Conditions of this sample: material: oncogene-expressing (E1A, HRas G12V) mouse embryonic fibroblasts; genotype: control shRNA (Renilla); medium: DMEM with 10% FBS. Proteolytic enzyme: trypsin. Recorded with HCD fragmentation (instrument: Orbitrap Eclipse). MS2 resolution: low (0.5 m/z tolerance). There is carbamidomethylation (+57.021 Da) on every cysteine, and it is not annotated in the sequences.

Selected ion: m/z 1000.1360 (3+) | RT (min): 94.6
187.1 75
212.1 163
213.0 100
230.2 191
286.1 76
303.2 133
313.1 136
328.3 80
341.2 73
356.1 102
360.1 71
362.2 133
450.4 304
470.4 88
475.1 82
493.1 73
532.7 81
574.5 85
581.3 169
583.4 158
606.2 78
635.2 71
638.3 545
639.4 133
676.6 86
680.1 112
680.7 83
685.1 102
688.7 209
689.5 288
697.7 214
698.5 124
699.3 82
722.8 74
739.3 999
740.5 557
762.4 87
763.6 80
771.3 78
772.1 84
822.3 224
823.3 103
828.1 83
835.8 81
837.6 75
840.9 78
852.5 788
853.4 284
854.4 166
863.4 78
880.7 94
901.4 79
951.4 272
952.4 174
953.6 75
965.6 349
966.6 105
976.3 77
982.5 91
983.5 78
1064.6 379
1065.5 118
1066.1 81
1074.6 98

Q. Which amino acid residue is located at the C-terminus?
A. Arginine, symbol R.

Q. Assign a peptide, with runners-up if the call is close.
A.
1) EYRFPEELTQTFMSCNLITGMFQR (prob. 99%)

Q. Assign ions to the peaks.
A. 286.1 is y2-NH3, 303.2 is y2, 450.4 is y3, 532.7 is b8 2+, 581.3 is y4, 583.4 is b9 2+, 638.3 is y5, 639.4 is y5 isotope, 739.3 is y6, 740.5 is y6 isotope, 762.4 is b12-H2O 2+, 771.3 is b12 2+, 822.3 is b6, 823.3 is b6 isotope, 828.1 is b13-H2O 2+, 852.5 is y7, 880.7 is b14 2+, 951.4 is b7, 952.4 is b7 isotope, 965.6 is y8, 966.6 is y8 isotope, 1064.6 is b8, 1065.5 is b8 isotope